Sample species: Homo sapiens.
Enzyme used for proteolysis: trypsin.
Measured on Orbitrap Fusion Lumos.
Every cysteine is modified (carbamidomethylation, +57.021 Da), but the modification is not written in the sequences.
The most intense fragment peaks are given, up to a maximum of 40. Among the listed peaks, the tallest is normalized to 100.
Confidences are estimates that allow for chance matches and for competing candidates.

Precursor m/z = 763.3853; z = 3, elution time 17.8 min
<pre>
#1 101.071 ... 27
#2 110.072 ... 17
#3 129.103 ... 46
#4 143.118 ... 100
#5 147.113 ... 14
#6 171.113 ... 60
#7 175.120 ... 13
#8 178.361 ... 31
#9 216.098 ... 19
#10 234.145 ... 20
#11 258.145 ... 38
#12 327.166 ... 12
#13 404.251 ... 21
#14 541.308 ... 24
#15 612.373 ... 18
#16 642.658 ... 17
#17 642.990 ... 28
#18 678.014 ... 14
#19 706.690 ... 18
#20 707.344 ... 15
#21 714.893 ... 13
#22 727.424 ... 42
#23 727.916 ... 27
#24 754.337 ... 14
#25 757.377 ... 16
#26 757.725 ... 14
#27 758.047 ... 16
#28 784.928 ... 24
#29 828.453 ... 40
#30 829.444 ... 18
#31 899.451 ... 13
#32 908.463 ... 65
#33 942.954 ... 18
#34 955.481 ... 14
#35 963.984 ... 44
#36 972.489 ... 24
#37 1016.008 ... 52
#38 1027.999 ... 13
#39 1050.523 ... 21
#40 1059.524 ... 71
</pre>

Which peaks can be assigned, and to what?
147.113: y1
234.145: y2
404.251: y4
541.308: y5
612.373: y10++
727.424: y12++
784.928: y13++
828.453: y14++
908.463: y15++
972.489: y16++
1016.008: y17++
1059.524: y18++
706.690: y18+++
171.113: b2
258.145: b3
942.954: b16++
1027.999: b18++
129.103: y1-H2O
899.451: y15-H2O++
963.984: y16-NH3++
1050.523: y18-H2O++
327.166: b4-H2O
143.118: a2
757.377: parent-H2O+++
216.098: int. SQ
101.071: immonium Q
110.072: immonium H

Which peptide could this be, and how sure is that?
GLSSQCSN[Deamidated]TEKRLWVHGLSK
Posterior probability: 0.95